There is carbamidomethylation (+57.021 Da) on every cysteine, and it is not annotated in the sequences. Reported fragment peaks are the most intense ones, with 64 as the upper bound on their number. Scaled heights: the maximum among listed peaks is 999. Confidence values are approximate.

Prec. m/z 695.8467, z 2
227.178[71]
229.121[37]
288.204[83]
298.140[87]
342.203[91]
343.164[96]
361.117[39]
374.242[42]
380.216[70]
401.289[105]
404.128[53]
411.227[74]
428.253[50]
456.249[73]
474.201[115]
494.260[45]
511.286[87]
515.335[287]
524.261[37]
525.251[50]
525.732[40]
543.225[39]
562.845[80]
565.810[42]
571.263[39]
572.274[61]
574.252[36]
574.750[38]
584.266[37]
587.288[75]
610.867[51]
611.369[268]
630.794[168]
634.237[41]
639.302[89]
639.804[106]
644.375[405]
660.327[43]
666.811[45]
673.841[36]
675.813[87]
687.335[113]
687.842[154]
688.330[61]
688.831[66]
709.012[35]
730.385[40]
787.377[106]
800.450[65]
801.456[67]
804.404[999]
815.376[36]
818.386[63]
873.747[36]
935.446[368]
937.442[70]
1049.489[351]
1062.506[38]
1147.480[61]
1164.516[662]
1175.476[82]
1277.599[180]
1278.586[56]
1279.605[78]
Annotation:
288.204: y2 +LR
401.289: y3 +L
515.335: y4 +N
644.375: y5 +E
804.404: y6 +C
935.446: y7 +M
1049.489: y8 +N
525.251: y8^2
1164.516: y9 +D
1277.599: y10 +L
639.302: y10^2
227.178: b2 +IL
342.203: b3 +D
456.249: b4 +N
587.288: b5 +M
787.377: y6-NH3
1147.480: y9-NH3
574.252: y9-NH3^2
630.794: y10-NH3^2
428.253: a4
687.335: prec-NH3^2
343.164: int(LDN)
361.117: int(DNM)
404.128: int(CEN)
474.201: int(LDNM)
574.750: y9-NH3^2 iso1
639.804: y10^2 iso1
687.842: prec-NH3^2 iso1
Top candidate: ILDNMCENLLR (0.99)
Modified residues: only the fixed ones
Elemental formula: C57H99N17O19S2
Precursor error: +3.2 ppm
Matched intensity: 70%
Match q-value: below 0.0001
Stretches of unproven order: L10-R11

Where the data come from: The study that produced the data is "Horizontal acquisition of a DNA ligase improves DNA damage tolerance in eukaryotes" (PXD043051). Sample: Adineta vaga. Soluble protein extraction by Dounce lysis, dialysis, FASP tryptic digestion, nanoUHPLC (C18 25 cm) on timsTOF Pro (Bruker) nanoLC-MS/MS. Experimental condition: material: whole animal soluble protein extract. enzyme=trypsin. Measurements were performed with timsTOF Pro as the instrument.